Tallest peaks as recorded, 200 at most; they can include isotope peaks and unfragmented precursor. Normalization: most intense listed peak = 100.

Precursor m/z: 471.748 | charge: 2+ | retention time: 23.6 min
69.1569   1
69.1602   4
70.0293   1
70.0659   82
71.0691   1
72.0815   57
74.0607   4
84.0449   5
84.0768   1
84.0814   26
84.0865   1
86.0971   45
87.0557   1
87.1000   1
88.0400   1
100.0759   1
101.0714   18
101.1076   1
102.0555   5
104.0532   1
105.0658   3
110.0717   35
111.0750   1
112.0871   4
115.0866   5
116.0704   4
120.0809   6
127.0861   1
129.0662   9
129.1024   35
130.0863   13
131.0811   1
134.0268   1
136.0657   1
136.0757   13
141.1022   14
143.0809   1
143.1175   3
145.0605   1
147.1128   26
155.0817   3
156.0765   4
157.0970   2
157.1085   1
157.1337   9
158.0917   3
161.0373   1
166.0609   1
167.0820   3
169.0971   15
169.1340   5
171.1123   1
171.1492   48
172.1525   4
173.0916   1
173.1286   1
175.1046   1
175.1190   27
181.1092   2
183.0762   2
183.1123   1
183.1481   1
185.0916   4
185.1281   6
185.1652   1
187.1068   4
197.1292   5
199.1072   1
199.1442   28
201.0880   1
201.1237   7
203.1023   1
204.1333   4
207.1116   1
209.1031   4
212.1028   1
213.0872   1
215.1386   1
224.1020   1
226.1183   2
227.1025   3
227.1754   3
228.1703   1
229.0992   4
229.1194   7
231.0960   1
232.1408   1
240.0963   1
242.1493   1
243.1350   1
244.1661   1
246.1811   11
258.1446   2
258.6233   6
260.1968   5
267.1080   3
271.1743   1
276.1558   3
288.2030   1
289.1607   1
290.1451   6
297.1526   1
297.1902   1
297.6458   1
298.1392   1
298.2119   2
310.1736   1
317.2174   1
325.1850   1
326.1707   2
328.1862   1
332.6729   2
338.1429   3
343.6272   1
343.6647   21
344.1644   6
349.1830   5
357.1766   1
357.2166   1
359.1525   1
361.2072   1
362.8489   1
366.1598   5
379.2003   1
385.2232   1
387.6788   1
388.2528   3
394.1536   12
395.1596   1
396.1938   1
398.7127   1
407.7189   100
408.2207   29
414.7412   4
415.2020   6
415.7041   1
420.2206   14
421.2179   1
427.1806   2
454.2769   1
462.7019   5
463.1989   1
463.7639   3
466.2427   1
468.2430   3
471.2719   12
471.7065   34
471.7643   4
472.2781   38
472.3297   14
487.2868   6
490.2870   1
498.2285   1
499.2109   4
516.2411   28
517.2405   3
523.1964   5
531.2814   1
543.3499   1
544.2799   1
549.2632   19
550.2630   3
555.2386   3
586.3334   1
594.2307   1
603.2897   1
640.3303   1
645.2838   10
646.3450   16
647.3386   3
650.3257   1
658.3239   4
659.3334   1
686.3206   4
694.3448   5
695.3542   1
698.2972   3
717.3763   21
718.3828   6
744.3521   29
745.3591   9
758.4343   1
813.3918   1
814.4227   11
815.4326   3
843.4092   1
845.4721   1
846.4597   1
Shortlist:
* GAPAEEAGLK (prob. 0.99)
Modifications: none
Elemental formula: C40H67N11O15
Matched intensity: 37%
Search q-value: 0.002
Order not shown by the fragments: G1-A2
Fragment assignments: 70.0659 immonium P, 71.0691 immonium P+i, 84.0449 immonium E-H2O, 84.0814 immonium K-NH3, 86.0971 immonium L/I, 87.1000 immonium L/I+i, 101.0714 a2, 101.1076 immonium K, 102.0555 immonium E, 129.0662 b2, 129.1024 y1-H2O, 130.0863 y1-NH3, 147.1128 y1, 226.1183 b3, 242.1493 internal AGL, 260.1968 y2, 297.1526 b4, 298.1392 internal PAE, 317.2174 y3, 388.2528 y4, 398.7127 y8-H2O^2, 407.7189 y8^2, 408.2207 y8^2+i, 427.1806 internal PAEE, 555.2386 b6, 646.3450 y6, 717.3763 y7, 718.3828 y7+i, 814.4227 y8, 815.4326 y8+i

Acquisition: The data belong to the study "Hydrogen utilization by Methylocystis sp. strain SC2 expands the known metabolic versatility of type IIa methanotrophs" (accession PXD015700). Taxonomy: Methylocystis hydrogenophila. The sample: strain: SC2; material: cells. The proteins were cleaved with trypsin. Spectra from Q Exactive.